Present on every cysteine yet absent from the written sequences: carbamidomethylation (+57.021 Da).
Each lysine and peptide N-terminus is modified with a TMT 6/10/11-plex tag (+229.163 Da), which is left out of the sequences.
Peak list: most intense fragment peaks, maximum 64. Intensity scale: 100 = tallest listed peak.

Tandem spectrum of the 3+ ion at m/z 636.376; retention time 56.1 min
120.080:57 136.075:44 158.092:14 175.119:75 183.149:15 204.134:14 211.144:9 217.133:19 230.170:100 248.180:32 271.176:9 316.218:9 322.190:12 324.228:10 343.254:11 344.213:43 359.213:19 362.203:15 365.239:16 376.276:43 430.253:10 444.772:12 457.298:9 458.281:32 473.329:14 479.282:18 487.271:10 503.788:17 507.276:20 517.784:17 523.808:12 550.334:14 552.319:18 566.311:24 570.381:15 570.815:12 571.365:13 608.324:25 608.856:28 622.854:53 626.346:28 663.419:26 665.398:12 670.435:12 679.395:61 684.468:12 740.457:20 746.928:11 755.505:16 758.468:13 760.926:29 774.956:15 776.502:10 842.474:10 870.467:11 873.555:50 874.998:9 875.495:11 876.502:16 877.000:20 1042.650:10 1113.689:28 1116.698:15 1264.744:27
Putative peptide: EQRPFFPILYVIR
Estimated probability: 0.99
Other contenders: n/a
Mods: only the fixed ones; Intensity explained: 54%; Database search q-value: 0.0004; From protein: SEC24 homolog A, COPII coat complex component (Sec24a, D3ZZA8); Residues: 1040-1052; Neutral mass: 1906.106 Da
Ions assigned:
immonium F	120.080
immonium Y	136.075
y1-NH3	158.092
y1	175.119
internal-PI-CO	183.149
internal-PI	211.144
cleaved tag	230.170
y2-NH3	271.176
b3 2+	322.190
internal-PIL	324.228
b1	359.213
b4-NH3 2+	362.203
b2	487.271
b6 2+	517.784
y4	550.334
b7 2+	566.311
b8 2+	622.854
b3-NH3	626.346
y5	663.419
b9 2+	679.395
b10 2+	760.926
y12 2+	774.956
y6	776.502
b5-NH3	870.467
y7	873.555
y10	1264.744

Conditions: The sample was taken from Rattus norvegicus. Experimental condition: material: whole brain. Enzymatic digestion was performed using trypsin. MS instrument: Orbitrap Fusion | fragmentation: HCD.